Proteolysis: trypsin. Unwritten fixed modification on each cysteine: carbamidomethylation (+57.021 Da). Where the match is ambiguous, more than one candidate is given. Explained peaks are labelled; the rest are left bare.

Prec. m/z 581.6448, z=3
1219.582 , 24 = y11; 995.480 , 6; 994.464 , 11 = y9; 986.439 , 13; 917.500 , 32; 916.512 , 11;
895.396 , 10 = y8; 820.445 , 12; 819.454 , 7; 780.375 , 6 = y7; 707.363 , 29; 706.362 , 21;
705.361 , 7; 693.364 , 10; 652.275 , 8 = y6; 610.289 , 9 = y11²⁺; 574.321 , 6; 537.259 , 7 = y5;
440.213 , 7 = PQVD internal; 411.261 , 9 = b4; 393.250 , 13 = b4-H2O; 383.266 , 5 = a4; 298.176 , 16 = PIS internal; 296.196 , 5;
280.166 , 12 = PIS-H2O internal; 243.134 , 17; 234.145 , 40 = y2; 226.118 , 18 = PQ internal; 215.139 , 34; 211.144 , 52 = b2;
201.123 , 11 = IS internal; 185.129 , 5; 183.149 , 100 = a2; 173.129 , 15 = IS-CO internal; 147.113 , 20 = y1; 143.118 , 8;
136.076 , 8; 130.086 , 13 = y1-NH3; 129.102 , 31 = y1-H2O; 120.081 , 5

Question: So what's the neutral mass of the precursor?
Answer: The m/z less the proton mass (1.00728), all multiplied by 3, is 1741.913 Da.

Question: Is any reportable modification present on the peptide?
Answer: No modifications to list.

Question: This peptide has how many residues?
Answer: Number of residues: 16.

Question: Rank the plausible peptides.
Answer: {"LPISIPQVDKDSTDSK": "firm"}

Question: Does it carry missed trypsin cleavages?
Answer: Missed after K10; count 1.